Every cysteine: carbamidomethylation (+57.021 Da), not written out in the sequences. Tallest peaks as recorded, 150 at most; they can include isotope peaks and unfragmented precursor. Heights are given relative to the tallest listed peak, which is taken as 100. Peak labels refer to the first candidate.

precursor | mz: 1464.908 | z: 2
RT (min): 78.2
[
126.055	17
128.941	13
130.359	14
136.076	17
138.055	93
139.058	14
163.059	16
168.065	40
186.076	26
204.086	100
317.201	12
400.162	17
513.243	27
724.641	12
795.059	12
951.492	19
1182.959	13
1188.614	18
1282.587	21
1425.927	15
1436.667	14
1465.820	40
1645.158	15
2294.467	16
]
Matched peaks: no assignments
Possible peptides: unassigned
Observed mass: 2927.801 Da

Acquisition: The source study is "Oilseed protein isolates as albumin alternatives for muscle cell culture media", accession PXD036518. Sample details: organism: Glycine max; material: soybean protein isolate; extract: alkaline extraction, acid precipitation, soluble at pH 7.2, ultrafiltration 3 kDa. The sample was digested using trypsin. The instrument in this experiment was Orbitrap Exploris 480; ions were fragmented by HCD.